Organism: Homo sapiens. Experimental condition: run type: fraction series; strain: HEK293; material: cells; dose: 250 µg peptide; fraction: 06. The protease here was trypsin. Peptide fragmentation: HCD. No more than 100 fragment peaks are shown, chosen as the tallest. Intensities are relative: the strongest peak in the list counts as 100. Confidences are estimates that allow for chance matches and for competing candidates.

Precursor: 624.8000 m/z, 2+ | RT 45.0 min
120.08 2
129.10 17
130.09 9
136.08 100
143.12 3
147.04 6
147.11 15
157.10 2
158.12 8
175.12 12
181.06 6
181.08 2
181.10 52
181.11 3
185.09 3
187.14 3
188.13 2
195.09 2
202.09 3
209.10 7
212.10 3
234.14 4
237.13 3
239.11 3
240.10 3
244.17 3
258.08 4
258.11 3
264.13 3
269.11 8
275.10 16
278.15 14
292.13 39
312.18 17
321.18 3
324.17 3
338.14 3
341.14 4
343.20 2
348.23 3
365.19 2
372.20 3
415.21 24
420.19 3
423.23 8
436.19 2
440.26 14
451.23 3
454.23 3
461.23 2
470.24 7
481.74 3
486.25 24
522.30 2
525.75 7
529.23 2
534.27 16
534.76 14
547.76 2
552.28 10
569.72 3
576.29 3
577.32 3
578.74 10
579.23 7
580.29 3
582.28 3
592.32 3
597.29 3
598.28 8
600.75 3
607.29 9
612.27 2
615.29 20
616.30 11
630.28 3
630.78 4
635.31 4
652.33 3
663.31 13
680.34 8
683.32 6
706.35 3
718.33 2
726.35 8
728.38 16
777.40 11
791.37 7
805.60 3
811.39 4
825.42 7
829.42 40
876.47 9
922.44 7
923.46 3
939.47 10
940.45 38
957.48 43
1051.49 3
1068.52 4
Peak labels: 147.11 is y1, 278.15 is y2, 415.21 is y3, 486.25 is y4, 615.29 is y5, 728.38 is y6, 829.42 is y7, 957.48 is y8, 292.13 is b2, 420.19 is b3, 129.10 is y1-H2O, 130.09 is y1-NH3, 939.47 is y8-H2O, 940.45 is y8-NH3, 470.24 is y8-H2O++, 1068.52 is y9-NH3, 534.27 is y9-H2O++, 534.76 is y9-NH3++, 275.10 is b2-NH3, 264.13 is a2, 209.10 is int(AH), 269.11 is int(HM), 338.14 is int(EAH), 343.20 is int(QTL), 451.23 is int(LEAH), 136.08 is Imm-Y
Peptide: YQQTLEAHMK (very high)
Modified residues: none
Calculated monoisotopic mass: 1247.5969 Da
Precursor mass error: -9.1 ppm
Explained intensity: 55%
Backbone bonds with an ion: 8 of 9
Observed mass: 1247.585 Da
Order not fixed by the main ion series: Y1-Q2
Apparently also in the isolation window: VSVHVIEGDHR, charge 2, m/z 624.33; its peaks: 175.12 is y1, 312.18 is y2, 423.23 is b4, 522.30 is b5, 726.35 is y6, 825.42 is y7